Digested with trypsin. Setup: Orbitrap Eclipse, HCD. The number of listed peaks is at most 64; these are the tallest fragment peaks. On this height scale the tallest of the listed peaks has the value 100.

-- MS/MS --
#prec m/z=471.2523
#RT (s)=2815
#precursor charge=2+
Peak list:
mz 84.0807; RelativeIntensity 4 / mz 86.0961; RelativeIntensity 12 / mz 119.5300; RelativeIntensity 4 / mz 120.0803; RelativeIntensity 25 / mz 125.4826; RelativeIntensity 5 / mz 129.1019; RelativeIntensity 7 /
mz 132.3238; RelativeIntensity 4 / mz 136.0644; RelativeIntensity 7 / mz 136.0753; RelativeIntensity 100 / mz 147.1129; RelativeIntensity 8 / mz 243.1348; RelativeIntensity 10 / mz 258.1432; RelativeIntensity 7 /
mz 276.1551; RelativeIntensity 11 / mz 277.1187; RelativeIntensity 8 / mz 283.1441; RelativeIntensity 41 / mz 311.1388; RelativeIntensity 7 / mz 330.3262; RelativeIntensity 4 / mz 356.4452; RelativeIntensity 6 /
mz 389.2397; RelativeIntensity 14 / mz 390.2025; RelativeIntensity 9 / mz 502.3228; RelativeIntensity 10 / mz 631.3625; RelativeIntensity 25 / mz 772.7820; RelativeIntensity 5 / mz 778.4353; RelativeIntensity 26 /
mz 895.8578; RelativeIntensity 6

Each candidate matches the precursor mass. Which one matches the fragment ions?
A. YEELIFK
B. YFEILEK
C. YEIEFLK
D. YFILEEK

It's B: YFEILEK. Matched fragment ions of the b and y series: 2 for A, 7 for B, 2 for C and 5 for D.

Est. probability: 0.99
Fragment matches:
147.1129 y1
276.1551 y2
389.2397 y3
502.3228 y4
631.3625 y5
778.4353 y6
311.1388 b2
129.1019 y1-H2O
258.1432 y2-H2O
283.1441 a2
243.1348 int(EI)
277.1187 int(FE)
390.2025 int(FEI)
84.0807 immonium K-NH3
86.0961 immonium L/I
120.0803 immonium F
136.0753 immonium Y